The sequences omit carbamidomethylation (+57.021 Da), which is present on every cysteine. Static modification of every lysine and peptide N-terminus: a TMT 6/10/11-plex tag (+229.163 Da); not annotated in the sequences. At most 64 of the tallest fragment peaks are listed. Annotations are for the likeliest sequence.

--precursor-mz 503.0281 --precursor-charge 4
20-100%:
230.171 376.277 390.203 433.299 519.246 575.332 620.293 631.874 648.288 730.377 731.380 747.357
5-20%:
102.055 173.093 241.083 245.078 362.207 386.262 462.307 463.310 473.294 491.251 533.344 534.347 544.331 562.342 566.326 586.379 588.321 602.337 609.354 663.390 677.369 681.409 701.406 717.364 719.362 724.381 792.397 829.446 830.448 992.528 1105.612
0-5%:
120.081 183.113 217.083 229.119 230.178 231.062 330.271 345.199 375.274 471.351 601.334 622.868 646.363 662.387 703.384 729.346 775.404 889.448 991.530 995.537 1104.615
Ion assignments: 376.277 y1 +K; 433.299 y2 +G; 562.342 y3 +E; 677.369 y4 +D; 792.397 y5 +D; 575.332 y6^2 +K; 631.874 y7^2 +I; 681.409 y8^2 +V; 390.203 b1 +C; 519.246 b2 +E; 648.288 b3 +E; 747.357 b4 +V; 609.354 b6^2 +IK; 724.381 b8^2 +DD; 544.331 y3-18; 566.326 y6-18^2; 622.868 y7-18^2; 729.346 b4-18; 362.207 a1; 491.251 a2; 620.293 a3; 719.362 a4; 217.083 internal DE-28; 229.119 internal EV; 231.062 internal DD; 245.078 internal DE; 471.351 internal IK; 473.294 internal KD; 586.379 internal IKD; 588.321 internal KDD; 701.406 internal IKDD; 717.364 internal KDDE; 102.055 Imm-E; 230.171 intact tag
Best hit: CEEVIKDDEGK
Certainty: 99%
Modified residues: only the fixed ones | Monoisotopic mass: 2008.0755 Da | Bond coverage: 10 of 10 | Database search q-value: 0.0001 | From protein: Glutamine--tRNA ligase (glnS, B8G0E0) | Protein positions: 419-429 | Observed mass: 2008.083 Da | Order taken from the database: none

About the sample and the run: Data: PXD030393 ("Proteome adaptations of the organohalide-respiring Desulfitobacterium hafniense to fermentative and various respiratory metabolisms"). The sample material stems from Desulfitobacterium hafniense DCB-2. Sample conditions: strain: DCB-2; material: cells; extract: OFF-Gel peptide fraction; fraction: 01. Protease used: trypsin. Fragmentation was carried out by HCD, with Orbitrap Fusion Lumos as the instrument.